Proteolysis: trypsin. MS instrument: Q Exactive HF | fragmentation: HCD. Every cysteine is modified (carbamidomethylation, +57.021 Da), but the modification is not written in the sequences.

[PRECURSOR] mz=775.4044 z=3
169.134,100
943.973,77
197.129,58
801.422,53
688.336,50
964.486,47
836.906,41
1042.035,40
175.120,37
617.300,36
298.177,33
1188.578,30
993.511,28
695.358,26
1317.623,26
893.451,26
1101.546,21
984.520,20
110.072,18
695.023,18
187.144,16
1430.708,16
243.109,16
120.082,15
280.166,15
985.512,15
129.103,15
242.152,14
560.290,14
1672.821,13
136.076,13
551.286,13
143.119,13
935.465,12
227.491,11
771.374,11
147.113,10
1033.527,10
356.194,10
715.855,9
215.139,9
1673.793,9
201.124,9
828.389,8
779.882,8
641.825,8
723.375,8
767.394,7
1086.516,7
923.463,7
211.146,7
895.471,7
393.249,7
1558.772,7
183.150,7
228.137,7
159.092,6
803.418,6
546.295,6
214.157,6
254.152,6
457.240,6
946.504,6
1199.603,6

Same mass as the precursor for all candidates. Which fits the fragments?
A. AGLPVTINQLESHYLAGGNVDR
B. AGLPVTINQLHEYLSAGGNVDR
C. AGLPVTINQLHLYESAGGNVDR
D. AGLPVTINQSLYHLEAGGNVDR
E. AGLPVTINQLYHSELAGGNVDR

Candidate A.

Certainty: very strong, 99%
Fragment assignments:
y1: 175.120
y6: 617.300
y7: 688.336
y8: 801.422
y9: 964.486
y10: 1101.546
y11: 1188.578
y12: 1317.623
y13: 1430.708
y13++: 715.855
y14: 1558.772
y14++: 779.882
y15: 1672.821
y15++: 836.906
y16++: 893.451
y17++: 943.973
y18++: 993.511
y19++: 1042.035
y19+++: 695.023
b3: 242.152
y14-NH3++: 771.374
y15-NH3++: 828.389
y17-NH3++: 935.465
y19-NH3++: 1033.527
a3: 214.157
internal-PV-CO: 169.134
internal-LP-CO: 183.150
internal-TI-CO: 187.144
internal-PV: 197.129
internal-VT: 201.124
internal-LP: 211.146
internal-TI: 215.139
internal-IN: 228.137
internal-NQ: 243.109
internal-PVT-H2O: 280.166
internal-PVT: 298.177
internal-INQ: 356.194
internal-TINQ: 457.240
immonium H: 110.072
immonium Y: 136.076
y19+++ isotope: 695.358